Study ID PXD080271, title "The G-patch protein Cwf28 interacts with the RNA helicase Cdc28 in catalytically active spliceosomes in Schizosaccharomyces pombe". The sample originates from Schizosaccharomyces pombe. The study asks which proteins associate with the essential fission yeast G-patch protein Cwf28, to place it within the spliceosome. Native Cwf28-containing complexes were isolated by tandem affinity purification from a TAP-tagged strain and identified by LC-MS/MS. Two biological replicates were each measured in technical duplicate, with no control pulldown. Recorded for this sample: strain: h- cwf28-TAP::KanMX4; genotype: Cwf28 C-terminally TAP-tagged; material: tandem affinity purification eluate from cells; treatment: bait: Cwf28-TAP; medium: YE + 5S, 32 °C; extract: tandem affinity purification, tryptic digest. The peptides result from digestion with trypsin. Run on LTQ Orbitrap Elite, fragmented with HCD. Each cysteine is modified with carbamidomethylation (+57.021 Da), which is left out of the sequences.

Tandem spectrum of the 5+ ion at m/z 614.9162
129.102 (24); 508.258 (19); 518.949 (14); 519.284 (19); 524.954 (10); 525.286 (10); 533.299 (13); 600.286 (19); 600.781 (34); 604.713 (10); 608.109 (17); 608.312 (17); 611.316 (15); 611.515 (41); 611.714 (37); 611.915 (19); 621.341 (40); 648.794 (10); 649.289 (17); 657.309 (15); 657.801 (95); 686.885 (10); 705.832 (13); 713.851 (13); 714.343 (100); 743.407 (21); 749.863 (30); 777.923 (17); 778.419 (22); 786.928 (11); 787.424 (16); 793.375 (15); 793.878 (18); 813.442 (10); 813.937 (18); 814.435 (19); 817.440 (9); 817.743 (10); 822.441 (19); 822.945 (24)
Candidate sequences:
  KTMFLPVKPLESNSALN(deam)SQNEHTEVQK [25%]
  KTMFLPVKPLESNSALNSQNEHTEVQ(deam)K [25%]
  KTMFLPVKPLESNSALNSQN(deam)EHTEVQK [15%]
  KTMFLPVKPLESNSALNSQ(deam)NEHTEVQK [15%]
  something else [20%]
Localization is not certain.
Species: Schizosaccharomyces pombe
Annotated peaks (top candidate): 129.102 -> y1-18 | 508.258 -> b4 | 524.954 -> b14^3 | 525.286 -> b14^3 M+1 | 600.286 -> y10^2 | 611.316 -> precursor-18^5 | 611.515 -> precursor-17^5 | 611.714 -> precursor-17^5 M+1 | 611.915 -> precursor-17^5 M+2 | 621.341 -> b5 | 648.794 -> y11-18^2 | 649.289 -> y11-17^2 | 657.801 -> y11^2 | 705.832 -> y12-17^2 | 714.343 -> y12^2 | 743.407 -> b13^2 | 749.863 -> y13^2 | 777.923 -> b14-18^2 | 778.419 -> b14-17^2 | 786.928 -> b14^2 | 787.424 -> b14^2 M+1 | 793.375 -> y14^2 | 793.878 -> y14^2 M+1 | 813.442 -> b15-18^2 | 813.937 -> b15-17^2 | 814.435 -> b15-17^2 M+1 | 822.441 -> b15^2 | 822.945 -> b15^2 M+1